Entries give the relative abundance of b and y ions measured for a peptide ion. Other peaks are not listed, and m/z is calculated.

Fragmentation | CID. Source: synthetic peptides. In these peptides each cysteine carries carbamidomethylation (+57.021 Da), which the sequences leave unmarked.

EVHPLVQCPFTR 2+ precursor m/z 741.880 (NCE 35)
229.118	1	b(2)
276.167	1	y(2)
338.195	1	b(6)++
366.177	24	b(3)
402.224	1	b(7)++
423.235	1	y(3)
454.226	2	y(7)++
463.230	3	b(4)
482.239	4	b(8)++
520.288	9	y(4)
559.295	17	y(9)++
576.314	7	b(5)
604.300	1	b(10)++
627.824	40	y(10)++
675.382	8	b(6)
677.358	21	y(11)++
680.318	12	y(5)
803.441	3	b(7)
808.377	18	y(6)
907.445	12	y(7)
963.472	3	b(8)
1020.530	9	y(8)
1060.524	1	b(9)
1117.582	100	y(9)
1207.593	1	b(10)
1254.641	1	y(10)
1308.641	2	b(11)
1353.710	1	y(11)

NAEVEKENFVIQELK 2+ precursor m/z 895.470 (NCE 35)
260.197	5	y(2)
315.130	24	b(3)
389.239	10	y(3)
414.198	16	b(4)
517.298	31	y(4)
543.241	15	b(5)
580.783	7	b(10)++
624.353	9	y(10)++
630.382	57	y(5)
637.325	2	b(11)++
671.336	5	b(6)
701.354	2	b(12)++
729.451	28	y(6)
738.409	39	y(12)++
765.875	21	b(13)++
800.378	21	b(7)
802.930	34	y(13)++
822.417	3	b(14)++
838.449	21	y(14)++
876.519	30	y(7)
914.421	7	b(8)
990.562	52	y(8)
1061.490	15	b(9)
1119.604	100	y(9)
1160.558	37	b(10)
1247.699	76	y(10)
1273.642	30	b(11)
1376.742	59	y(11)
1401.701	9	b(12)
1475.810	22	y(12)
1530.743	15	b(13)
1604.853	2	y(13)
1643.828	6	b(14)

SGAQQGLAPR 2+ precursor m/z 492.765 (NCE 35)
145.061	1	b(2)
175.119	9	y(1)
216.098	7	b(3)
257.161	2	y(5)++
272.172	100	y(2)
321.190	2	y(6)++
343.209	85	y(3)
344.156	24	b(4)
385.219	15	y(7)++
420.738	8	y(8)++
449.249	6	y(9)++
472.215	24	b(5)
513.314	55	y(5)
529.237	5	b(6)
641.373	28	y(6)
642.321	44	b(7)
713.358	49	b(8)
769.432	5	y(7)
810.410	3	b(9)
840.469	1	y(8)
897.490	1	y(9)

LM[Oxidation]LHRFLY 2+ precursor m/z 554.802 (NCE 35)
182.081	2	y(1)
256.138	1	b(4)++
261.127	16	b(2)
295.165	5	y(2)
334.189	3	b(5)++
368.200	4	y(5)++
374.211	5	b(3)
407.723	36	b(6)++
442.234	9	y(3)
464.265	100	b(7)++
498.260	11	y(7)++
511.270	16	b(4)
598.335	16	y(4)
667.371	11	b(5)
735.394	18	y(5)
814.439	7	b(6)
848.478	31	y(6)
927.523	4	b(7)
995.513	1	y(7)

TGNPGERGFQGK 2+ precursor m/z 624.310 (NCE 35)
204.134	5	y(2)
273.119	3	b(3)
332.193	3	y(3)
356.672	1	b(7)++
370.172	1	b(4)
385.183	1	b(8)++
411.217	1	y(7)++
427.194	1	b(5)
439.728	3	y(8)++
458.717	1	b(9)++
479.261	19	y(4)
488.254	100	y(9)++
522.747	4	b(10)++
536.283	13	y(5)
545.275	21	y(10)++
551.257	6	b(11)++
556.236	4	b(6)
573.786	11	y(11)++
692.384	12	y(6)
712.337	5	b(7)
769.359	2	b(8)
821.426	3	y(7)
878.448	7	y(8)
916.427	13	b(9)
975.501	34	y(9)
1044.486	25	b(10)
1089.544	1	y(10)
1101.507	10	b(11)
1146.565	1	y(11)

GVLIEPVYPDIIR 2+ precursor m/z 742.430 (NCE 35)
270.181	6	b(3)
288.203	4	y(2)
383.265	6	b(4)
388.719	1	y(6)++
401.287	1	y(3)
438.253	1	y(7)++
486.779	8	y(8)++
512.308	24	b(5)
516.314	1	y(4)
551.301	3	y(9)++
607.843	4	y(10)++
609.361	1	b(6)
613.367	14	y(5)
664.385	6	y(11)++
708.429	5	b(7)
713.919	1	y(12)++
776.430	8	y(6)
871.492	9	b(8)
875.499	2	y(7)
972.551	100	y(8)
1083.572	2	b(10)
1101.594	31	y(9)
1196.656	1	b(11)
1214.678	5	y(10)
1309.740	1	b(12)
1327.762	1	y(11)

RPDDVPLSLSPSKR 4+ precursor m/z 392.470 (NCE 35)
127.584	1	b(2)++
152.111	1	y(2)++
163.104	1	y(4)+++
175.119	1	y(1)
185.098	1	b(3)++
192.115	1	y(5)+++
242.611	1	b(4)++
244.153	1	y(4)++
254.161	1	b(2)
258.820	1	y(7)+++
287.669	2	y(5)++
292.145	16	b(5)++
296.515	1	y(8)+++
303.214	1	y(2)
328.866	100	y(9)+++
340.672	7	b(6)++
344.211	2	y(6)++
361.889	1	y(10)+++
369.188	1	b(3)
387.727	1	y(7)++
390.246	1	y(3)
397.214	1	b(7)++
400.231	1	y(11)+++
438.574	1	y(12)+++
440.730	1	b(8)++
484.215	25	b(4)
487.299	1	y(4)
492.795	62	y(9)++
497.272	1	b(9)++
542.330	1	y(10)++
574.331	2	y(5)
583.283	27	b(5)
589.314	1	b(11)++
599.843	1	y(11)++
657.357	1	y(12)++
680.336	1	b(6)
687.415	1	y(6)
774.447	1	y(7)
793.420	1	b(7)
887.531	1	y(8)

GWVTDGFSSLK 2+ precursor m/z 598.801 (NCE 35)
244.108	50	b(2)
260.197	2	y(2)
291.168	1	y(5)++
343.176	25	b(3)
347.229	5	y(3)
377.193	1	y(7)++
434.261	13	y(4)
444.224	12	b(4)
477.251	9	y(9)++
559.251	10	b(5)
570.290	19	y(10)++
581.329	25	y(5)
616.273	2	b(6)
638.351	18	y(6)
753.378	23	y(7)
763.341	7	b(7)
850.373	5	b(8)
854.425	100	y(8)
937.405	4	b(9)
953.494	62	y(9)
1050.489	5	b(10)

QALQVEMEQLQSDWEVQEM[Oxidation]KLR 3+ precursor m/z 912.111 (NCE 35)
282.170	1	y(4)++
288.203	1	y(2)
313.187	5	b(3)
346.692	1	y(5)++
416.298	1	y(3)
441.246	3	b(4)
460.255	5	y(7)++
540.314	3	b(5)
563.333	2	y(4)
617.816	9	y(9)++
669.357	2	b(6)
675.330	4	y(10)++
692.376	5	y(5)
718.846	8	y(11)++
782.875	18	y(12)++
800.397	2	b(7)
820.435	8	y(6)
839.417	23	y(13)++
903.446	12	y(14)++
919.503	4	y(7)
929.440	2	b(8)
967.967	30	y(15)++
1033.488	59	y(16)++
1048.546	5	y(8)
1057.498	4	b(9)
1098.009	91	y(17)++
1147.543	100	y(18)++
1170.582	3	b(10)
1211.573	38	y(19)++
1224.064	1	b(20)++
1234.625	5	y(9)
1268.115	50	y(20)++
1280.607	5	b(21)++
1298.641	1	b(11)
1303.633	2	y(21)++
1349.652	2	y(10)
1385.673	1	b(12)
1436.684	4	y(11)
1500.700	1	b(13)
1564.742	1	y(12)
1677.827	1	y(13)
1914.890	1	b(16)

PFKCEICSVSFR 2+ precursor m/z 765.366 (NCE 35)
245.128	7	b(2)
322.187	3	y(2)
373.223	11	b(3)
388.194	1	b(6)++
409.219	23	y(3)
468.209	1	b(7)++
499.242	1	y(8)++
508.288	7	y(4)
533.254	11	b(4)
561.260	1	b(9)++
579.258	3	y(9)++
595.320	21	y(5)
643.305	91	y(10)++
662.297	12	b(5)
678.310	1	b(11)++
716.839	27	y(11)++
755.350	53	y(6)
775.381	12	b(6)
868.435	33	y(7)
935.411	11	b(7)
997.477	45	y(8)
1022.443	4	b(8)
1121.512	14	b(9)
1157.508	100	y(9)
1208.544	3	b(10)
1285.603	12	y(10)
1355.612	4	b(11)
1432.671	1	y(11)

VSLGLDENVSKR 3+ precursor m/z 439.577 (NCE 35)
152.111	1	y(2)++
175.119	2	y(1)
187.108	29	b(2)
195.627	1	y(3)++
245.161	1	y(4)++
300.192	2	b(3)
302.182	3	y(5)++
303.214	1	y(2)
357.213	4	b(4)
366.704	10	y(6)++
390.246	2	y(3)
470.297	2	b(5)
480.759	24	y(8)++
489.314	1	y(4)
571.806	1	b(11)++
585.324	2	b(6)
603.357	1	y(5)
609.328	100	y(11)++
714.367	1	b(7)
732.400	1	y(6)
828.410	1	b(8)
847.427	1	y(7)
927.478	1	b(9)
960.511	1	y(8)
1014.510	1	b(10)
1017.532	1	y(9)

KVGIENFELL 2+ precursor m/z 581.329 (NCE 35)
228.171	1	b(2)
245.186	30	y(2)
285.192	1	b(3)
374.229	4	y(3)
394.719	1	b(7)++
398.276	25	b(4)
459.240	11	b(8)++
515.782	100	b(9)++
521.297	6	y(4)
527.319	12	b(5)
635.340	5	y(5)
641.362	8	b(6)
764.383	12	y(6)
788.430	13	b(7)
877.467	1	y(7)
917.473	98	b(8)
934.488	6	y(8)
1030.557	79	b(9)
1033.556	1	y(9)